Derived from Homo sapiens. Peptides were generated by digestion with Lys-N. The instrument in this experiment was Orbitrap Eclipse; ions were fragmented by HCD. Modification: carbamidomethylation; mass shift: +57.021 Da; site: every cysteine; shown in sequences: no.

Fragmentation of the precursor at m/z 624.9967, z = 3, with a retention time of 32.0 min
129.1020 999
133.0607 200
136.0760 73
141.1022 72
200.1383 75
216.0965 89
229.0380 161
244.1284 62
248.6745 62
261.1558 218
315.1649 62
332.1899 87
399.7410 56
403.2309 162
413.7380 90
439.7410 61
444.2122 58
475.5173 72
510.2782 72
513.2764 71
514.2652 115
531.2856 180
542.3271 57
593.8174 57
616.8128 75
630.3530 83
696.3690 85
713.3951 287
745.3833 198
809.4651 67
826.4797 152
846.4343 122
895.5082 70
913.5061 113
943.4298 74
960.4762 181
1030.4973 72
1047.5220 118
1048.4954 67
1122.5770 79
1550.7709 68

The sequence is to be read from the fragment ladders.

The neutral mass calculated from the precursor m/z 624.9967 and charge 3+ is 1871.968 Da.

y series | from C-terminus | start H2O + H+ (19.018):
y1 133.0607: +114.0429 = N
y2 261.1558: +128.0951 = K
y3 332.1899: +71.0341 = A
y4 403.2309: +71.0410 = A
y5 531.2856: +128.0547 = Q
y6 630.3530: +99.0674 = V
y7 745.3833: +115.0303 = D
y8 846.4343: +101.0510 = T
y9 960.4762: +114.0419 = N
y10 1047.5220: +87.0458 = S
Whole peptide (MH+) minus the last y ion: 825.45 = residues left unassigned

Starting from a proton (1.007), the b series reads from the N-terminus:
b(n) 542.3271: +541.3198 = residues left unassigned
b(n) 713.3951: +171.0680 = a gap consistent with G + N
b(n) 826.4797: +113.0846 = L/I
b(n) 913.5061: +87.0264 = S

Together the steps give <541.3198><171.0680>LSNTDVQAAKN, with each open stretch written as its mass. L = Leu or Ile.

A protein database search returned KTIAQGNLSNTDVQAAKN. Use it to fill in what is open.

541.3198: KTIAQ, 541.322 by calculation
171.0680: GN, 171.064 by calculation
Its calculated mass is 1871.970 Da, and the precursor gives 1871.968.

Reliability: confident
Peak assignments: 133.0607 (y1) | 261.1558 (y2) | 332.1899 (y3) | 403.2309 (y4) | 531.2856 (y5) | 630.3530 (y6) | 745.3833 (y7) | 846.4343 (y8) | 960.4762 (y9) | 1047.5220 (y10) | 542.3271 (b5) | 713.3951 (b7) | 826.4797 (b8) | 413.7380 (b8²⁺) | 913.5061 (b9) | 244.1284 (y2-NH3) | 315.1649 (y3-NH3) | 514.2652 (y5-NH3) | 943.4298 (y9-NH3) | 1030.4973 (y10-NH3) | 696.3690 (b7-NH3) | 809.4651 (b8-NH3) | 895.5082 (b9-H2O) | 200.1383 (internal AK) | 216.0965 (internal NT) | 444.2122 (internal TDVQ)